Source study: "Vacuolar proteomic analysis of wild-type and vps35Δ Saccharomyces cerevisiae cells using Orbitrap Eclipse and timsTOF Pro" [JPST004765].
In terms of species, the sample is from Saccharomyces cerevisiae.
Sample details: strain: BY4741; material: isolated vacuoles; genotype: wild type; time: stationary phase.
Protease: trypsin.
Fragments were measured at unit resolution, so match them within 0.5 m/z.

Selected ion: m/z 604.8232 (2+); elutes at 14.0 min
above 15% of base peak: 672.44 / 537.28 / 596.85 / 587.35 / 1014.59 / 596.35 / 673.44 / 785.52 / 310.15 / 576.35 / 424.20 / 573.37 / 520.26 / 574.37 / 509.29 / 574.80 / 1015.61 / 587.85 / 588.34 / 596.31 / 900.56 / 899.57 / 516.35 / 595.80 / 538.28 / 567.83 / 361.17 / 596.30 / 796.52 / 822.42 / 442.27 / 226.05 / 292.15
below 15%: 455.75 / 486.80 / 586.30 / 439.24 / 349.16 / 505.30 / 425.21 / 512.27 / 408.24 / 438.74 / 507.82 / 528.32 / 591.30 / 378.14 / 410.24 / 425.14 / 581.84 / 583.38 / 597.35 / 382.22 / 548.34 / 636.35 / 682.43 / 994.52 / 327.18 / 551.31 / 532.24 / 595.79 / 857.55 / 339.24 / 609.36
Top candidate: GHDNLVGEVIR
Reliability: 0.99
PTMs: none | Elemental formula: C51H85N17O17 | Calculated mass: 1207.6309 Da | Precursor mass error: +0.8 ppm | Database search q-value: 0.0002 | Organism: Saccharomyces cerevisiae | Measured neutral mass: 1207.632 Da | Specificity: one end was not made by the enzyme
Peak assignments: [(292.15, "b3-H2O+"), (310.15, "b3+"), (424.20, "b4+"), (425.14, "b4+ 13C"), (507.82, "y9++"), (516.35, "y4+"), (520.26, "b5-NH3+"), (537.28, "b5+"), (538.28, "b5+ 13C"), (573.37, "y5+"), (576.35, "y10++"), (595.80, "parent-H2O++"), (636.35, "b6+"), (672.44, "y6+"), (785.52, "y7+"), (822.42, "b8+"), (899.57, "y8+"), (1014.59, "y9+"), (1015.61, "y9+ 13C")]